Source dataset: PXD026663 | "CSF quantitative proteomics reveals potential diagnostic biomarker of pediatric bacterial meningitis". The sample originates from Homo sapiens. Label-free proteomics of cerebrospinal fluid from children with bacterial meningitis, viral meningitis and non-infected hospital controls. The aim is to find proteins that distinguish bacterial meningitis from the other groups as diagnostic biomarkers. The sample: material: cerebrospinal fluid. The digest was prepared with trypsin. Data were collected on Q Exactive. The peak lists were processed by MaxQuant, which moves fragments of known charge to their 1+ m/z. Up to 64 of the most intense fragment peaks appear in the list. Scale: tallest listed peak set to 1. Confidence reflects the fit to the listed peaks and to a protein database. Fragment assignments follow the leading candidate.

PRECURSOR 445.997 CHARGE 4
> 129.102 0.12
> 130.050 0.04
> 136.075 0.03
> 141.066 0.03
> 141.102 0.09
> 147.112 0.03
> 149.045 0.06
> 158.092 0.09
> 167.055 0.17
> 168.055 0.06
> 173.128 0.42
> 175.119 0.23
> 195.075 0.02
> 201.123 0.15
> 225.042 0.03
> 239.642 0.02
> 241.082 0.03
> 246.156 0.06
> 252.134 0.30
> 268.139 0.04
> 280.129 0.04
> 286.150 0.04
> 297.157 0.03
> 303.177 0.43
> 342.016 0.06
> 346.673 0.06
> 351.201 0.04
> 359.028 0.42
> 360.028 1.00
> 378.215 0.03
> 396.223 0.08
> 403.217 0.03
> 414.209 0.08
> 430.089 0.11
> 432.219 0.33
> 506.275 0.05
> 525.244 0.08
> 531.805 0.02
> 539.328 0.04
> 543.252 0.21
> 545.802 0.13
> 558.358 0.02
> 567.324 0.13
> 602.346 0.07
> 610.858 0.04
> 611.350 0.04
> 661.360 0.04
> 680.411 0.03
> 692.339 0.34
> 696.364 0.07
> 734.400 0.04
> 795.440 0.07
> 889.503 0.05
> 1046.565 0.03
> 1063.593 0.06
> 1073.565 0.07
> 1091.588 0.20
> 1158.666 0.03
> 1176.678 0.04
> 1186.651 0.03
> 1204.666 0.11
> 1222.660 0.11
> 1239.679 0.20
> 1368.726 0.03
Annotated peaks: y(1) +R (175.12), y(2) +A (246.16), y(3) +G (303.18), y(4) +E (432.22), y(11) (1239.68), y(12) +E (1368.73), y(13)^2+ +V (734.40), b(10)^2+ (611.35), y(1)-NH3 (158.09), y(3)-NH3 (286.15), y(4)-H2O (414.21), y(5)-NH3 (543.25), y(9)-H2O^2+ (506.28), y(11)-NH3 (1222.66), b(2)-NH3 (297.16), b(3)-NH3 (396.22), b(9)-NH3 (1091.59), b(9)-H2O^2+ (545.80), b(10)-NH3 (1204.67), b(10)-H2O^2+ (602.35), internal PLRAE (567.32), internal PLRAEL (680.41)
Assignment: QK[Carbamidomethyl]VEPLRAELQEGAR (prob. 0.45); else [Carbamidomethyl]-QKVEPLRAELQEGAR (prob. 0.30); else other (prob. 0.25)
Measured neutral mass: 1779.959 Da